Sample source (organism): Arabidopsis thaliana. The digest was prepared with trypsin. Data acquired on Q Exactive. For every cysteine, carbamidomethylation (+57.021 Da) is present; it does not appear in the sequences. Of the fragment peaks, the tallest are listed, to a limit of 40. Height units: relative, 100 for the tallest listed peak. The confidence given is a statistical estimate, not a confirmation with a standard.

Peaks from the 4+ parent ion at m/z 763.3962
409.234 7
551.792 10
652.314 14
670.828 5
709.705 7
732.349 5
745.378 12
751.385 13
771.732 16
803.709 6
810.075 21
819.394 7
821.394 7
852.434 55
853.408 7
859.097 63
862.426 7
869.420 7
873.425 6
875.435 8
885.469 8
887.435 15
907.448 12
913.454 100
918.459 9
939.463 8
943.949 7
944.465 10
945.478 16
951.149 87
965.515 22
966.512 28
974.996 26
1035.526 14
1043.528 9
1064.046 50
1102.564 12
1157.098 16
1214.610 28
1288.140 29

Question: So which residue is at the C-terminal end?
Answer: R (arginine).

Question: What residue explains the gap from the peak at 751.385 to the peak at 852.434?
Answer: Here the gap is 101.049, a match for threonine (T) with its residue mass of 101.048.

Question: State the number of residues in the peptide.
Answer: Peptide length = 26 residues.

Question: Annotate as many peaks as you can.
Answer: 409.234 is y3 +HPR, 652.314 is y5 +NE, 751.385 is y6 +V, 852.434 is y7 +T, 965.515 is y8 +L, 1102.564 is y9 +H, 551.792 is y9++, 885.469 is y15++, 1035.526 is y17++ +HY, 1064.046 is y18++ +G, 709.705 is y18+++, 1157.098 is y20++ +SV, 771.732 is y20+++, 1214.610 is y21++ +D, 810.075 is y21+++, 1288.140 is y22++ +F, 859.097 is y22+++, 913.454 is y23+++ +Y, 951.149 is y24+++ +L, 918.459 is b16++, 974.996 is b17++ +L, 1043.528 is b18++ +H, 907.448 is b8-NH3

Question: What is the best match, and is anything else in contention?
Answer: AKLYFDSVGHYSRPDVLHLTVNEHPR [almost certain, 99%]

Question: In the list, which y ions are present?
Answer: y3, y5, y6, y7, y8, y9, y15, y17, y18, y20, y21, y22, y23 and y24.

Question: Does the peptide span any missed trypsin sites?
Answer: 1, located after K2.

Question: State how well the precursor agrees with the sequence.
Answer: Theoretical m/z = 763.3953, thus error = +1.1 ppm.